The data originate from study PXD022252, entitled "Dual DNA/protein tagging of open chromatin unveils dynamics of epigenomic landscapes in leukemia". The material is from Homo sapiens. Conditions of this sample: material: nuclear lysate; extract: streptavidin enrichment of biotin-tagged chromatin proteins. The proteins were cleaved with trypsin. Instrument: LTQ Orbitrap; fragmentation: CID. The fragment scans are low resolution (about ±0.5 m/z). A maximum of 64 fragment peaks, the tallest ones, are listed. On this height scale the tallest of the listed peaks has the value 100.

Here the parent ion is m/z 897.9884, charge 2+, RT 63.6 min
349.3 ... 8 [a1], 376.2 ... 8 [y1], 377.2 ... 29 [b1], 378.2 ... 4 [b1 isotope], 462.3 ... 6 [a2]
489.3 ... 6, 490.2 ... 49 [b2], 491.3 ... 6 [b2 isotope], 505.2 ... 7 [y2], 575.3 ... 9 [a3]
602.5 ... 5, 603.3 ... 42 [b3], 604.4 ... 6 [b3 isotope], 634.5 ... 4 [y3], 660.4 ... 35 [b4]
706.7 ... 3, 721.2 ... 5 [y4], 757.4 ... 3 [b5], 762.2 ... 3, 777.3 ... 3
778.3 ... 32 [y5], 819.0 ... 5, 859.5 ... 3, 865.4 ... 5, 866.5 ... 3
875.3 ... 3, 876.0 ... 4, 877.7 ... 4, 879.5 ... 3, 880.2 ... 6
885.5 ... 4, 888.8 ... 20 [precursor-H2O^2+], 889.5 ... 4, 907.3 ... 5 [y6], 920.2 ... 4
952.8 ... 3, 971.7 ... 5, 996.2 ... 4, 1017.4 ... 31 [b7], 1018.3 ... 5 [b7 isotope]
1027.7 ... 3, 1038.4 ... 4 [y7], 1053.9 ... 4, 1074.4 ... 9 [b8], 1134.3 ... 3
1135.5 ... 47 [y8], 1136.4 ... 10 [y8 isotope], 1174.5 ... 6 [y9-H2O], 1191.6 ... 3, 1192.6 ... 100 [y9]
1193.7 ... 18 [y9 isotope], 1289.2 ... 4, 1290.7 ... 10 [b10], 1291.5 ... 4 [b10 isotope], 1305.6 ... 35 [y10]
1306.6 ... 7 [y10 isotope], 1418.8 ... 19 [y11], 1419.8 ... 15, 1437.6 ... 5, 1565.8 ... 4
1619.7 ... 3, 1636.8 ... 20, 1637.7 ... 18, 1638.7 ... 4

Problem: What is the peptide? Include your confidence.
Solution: (+229.16)-FLLGPMEGSEEK(+229.16)
Match probability: 99%

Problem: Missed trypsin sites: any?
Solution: Missed sites: 0.

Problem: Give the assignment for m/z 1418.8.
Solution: Identity of m/z 1418.8: y11 - the last 11 residues (LLGPMEGSEEK), charge 1+.

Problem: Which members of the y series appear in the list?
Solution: y1, y2, y3, y4, y5, y6, y7, y8, y9, y10 and y11.